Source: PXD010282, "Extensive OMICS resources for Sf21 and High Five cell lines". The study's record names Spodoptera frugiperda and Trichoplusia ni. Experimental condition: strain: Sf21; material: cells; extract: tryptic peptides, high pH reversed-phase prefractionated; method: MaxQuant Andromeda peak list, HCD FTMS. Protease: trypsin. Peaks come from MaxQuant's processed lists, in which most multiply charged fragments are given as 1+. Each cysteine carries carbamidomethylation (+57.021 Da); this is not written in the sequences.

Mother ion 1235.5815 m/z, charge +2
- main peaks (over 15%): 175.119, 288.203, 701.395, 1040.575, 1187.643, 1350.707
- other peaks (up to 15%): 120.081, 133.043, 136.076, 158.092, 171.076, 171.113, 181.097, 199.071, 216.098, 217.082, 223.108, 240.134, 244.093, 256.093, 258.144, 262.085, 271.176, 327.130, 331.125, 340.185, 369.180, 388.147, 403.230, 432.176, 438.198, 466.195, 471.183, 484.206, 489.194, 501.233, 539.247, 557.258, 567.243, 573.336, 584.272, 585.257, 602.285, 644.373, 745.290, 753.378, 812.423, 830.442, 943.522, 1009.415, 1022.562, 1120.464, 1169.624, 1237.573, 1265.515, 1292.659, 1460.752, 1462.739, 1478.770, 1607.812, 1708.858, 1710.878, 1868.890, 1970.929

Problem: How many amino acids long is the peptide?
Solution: Residues: 22.

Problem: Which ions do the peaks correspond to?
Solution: {"y1+": 175.12, "y2+": 288.20, "y3+": 403.23, "y5+": 573.34, "y6+": 644.37, "y7+": 701.40, "y8+": 830.44, "y9+": 943.52, "y10+": 1040.58, "y11+": 1187.64, "y12+": 1350.71, "y13+": 1478.77, "y14+": 1607.81, "y15+": 1708.86, "y16+": 1868.89, "b2+": 171.11, "b3+": 258.14, "b5+": 501.23, "b10+": 1120.46, "y1-NH3+": 158.09, "y2-NH3+": 271.18, "y8-H2O+": 812.42, "y10-H2O+": 1022.56, "y11-H2O+": 1169.62, "y13-H2O+": 1460.75, "b3-H2O+": 240.13, "b4-H2O+": 369.18, "b5-NH3+": 484.21, "b6-H2O+": 584.27, "b6-NH3+": 585.26, "b7-NH3+": 745.29, "b11-H2O+": 1265.52, "int. SE-H2O": 199.07, "int. NT": 216.10, "int. SE": 217.08, "int. EN": 244.09, "int. TC": 262.09, "int. SEN": 331.13, "int. PLE": 340.19, "int. GSEN": 388.15, "int. SENT": 432.18, "Imm-F": 120.08, "Imm-C(cam)": 133.04, "Imm-Y": 136.08}

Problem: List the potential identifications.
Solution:
- LGSENTCTEQYFPLEGAGIDLR (secure, 99%)

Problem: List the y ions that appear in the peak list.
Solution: y1, y2, y3, y5, y6, y7, y8, y9, y10, y11, y12, y13, y14, y15 and y16.